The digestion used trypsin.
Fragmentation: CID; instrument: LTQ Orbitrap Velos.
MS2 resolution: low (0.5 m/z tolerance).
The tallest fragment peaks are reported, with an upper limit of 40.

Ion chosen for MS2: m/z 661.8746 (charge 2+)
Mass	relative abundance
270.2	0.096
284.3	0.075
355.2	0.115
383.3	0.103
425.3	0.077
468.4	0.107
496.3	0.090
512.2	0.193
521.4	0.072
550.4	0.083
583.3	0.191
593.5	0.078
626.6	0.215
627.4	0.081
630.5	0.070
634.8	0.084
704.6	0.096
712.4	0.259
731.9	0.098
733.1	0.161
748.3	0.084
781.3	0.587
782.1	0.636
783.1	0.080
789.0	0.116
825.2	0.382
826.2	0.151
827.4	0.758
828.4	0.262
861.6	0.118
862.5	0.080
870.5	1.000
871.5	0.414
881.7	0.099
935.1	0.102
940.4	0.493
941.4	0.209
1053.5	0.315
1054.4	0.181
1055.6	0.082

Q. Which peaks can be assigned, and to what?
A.
- y(4), 425.3
- y(5) +S, 512.2
- y(6) +A, 583.3
- y(7) +E, 712.4
- y(8) +D, 827.4
- y(9) +L, 940.4
- y(10) +L, 1053.5
- b(3) +VGI, 270.2
- b(4) +L, 383.3
- b(5) +L, 496.3
- b(6)-H2O, 593.5
- a(4), 355.2
- y(8) 13C, 828.4
- y(9) 13C, 941.4
- y(10) 13C, 1054.4

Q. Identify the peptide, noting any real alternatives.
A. VGILLDEASGVNK(+8.01) (firm)

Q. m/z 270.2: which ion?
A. The ion b(3) accounts for m/z 270.2: the first 3 residues (VGI), charge 1+.

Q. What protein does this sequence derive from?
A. Exosome complex component 10 (EXOSC10, Q01780), residues 124 to 136.

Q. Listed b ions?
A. b3, b4 and b5.

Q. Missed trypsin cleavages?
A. No.